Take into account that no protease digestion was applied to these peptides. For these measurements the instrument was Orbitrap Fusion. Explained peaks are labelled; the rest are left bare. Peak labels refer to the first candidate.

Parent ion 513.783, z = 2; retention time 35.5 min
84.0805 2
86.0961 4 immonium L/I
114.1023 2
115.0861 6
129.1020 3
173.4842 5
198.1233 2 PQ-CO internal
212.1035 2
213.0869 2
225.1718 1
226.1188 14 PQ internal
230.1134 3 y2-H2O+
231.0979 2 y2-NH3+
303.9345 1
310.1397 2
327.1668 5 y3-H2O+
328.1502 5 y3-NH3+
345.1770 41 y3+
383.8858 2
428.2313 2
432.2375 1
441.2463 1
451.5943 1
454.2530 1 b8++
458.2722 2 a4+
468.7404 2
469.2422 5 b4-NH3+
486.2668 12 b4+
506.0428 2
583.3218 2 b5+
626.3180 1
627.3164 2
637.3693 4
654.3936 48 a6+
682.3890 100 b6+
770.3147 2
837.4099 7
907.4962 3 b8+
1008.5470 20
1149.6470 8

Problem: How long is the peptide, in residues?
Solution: It has 9 residues.

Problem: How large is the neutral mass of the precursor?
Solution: Taking the proton mass 1.00728 off the m/z and then multiplying by 2 gives 1025.551 Da.

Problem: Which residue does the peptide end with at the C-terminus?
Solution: That is threonine (T).

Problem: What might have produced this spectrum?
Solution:
1) RLSEPVPQT [0.98]